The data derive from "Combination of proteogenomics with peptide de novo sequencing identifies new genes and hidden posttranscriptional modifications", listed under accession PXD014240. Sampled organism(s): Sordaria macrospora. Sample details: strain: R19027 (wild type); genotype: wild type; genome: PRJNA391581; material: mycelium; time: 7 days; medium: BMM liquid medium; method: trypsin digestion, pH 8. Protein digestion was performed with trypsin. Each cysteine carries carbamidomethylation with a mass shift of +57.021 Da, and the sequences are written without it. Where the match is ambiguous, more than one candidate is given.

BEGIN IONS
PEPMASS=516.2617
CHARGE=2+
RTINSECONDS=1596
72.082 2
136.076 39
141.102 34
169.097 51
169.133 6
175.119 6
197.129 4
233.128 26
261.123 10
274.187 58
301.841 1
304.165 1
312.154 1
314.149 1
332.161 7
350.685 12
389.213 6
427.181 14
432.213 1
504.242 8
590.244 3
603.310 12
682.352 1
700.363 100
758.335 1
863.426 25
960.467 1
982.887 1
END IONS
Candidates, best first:
1) APYPVDDVR - 99%
Formula: C46H70N12O15
Error: +0.5 ppm
From protein: Putative signalling cascade component (pro40, Q6KCN9)
Protein positions: 119-127
Taxon: Sordaria macrospora
Neutral mass: 1030.509 Da
Labelled peaks: y6 (700.363); y2 (274.187); b2 (169.097); Y immonium (136.076); a2 (141.102); internal-PY-CO (233.128); y7 (863.426); internal-PVDD (427.181); y5 (603.310); y6^2+ (350.685); internal-PY (261.123); y4 (504.242); b3 (332.161); y1 (175.119); y3 (389.213); internal-PV-CO (169.133); internal-PV (197.129); V immonium (72.082); b3-H2O (314.149); y7^2+ (432.213); y6-H2O (682.352); internal-PVD (312.154); b7 (758.335); a3 (304.165)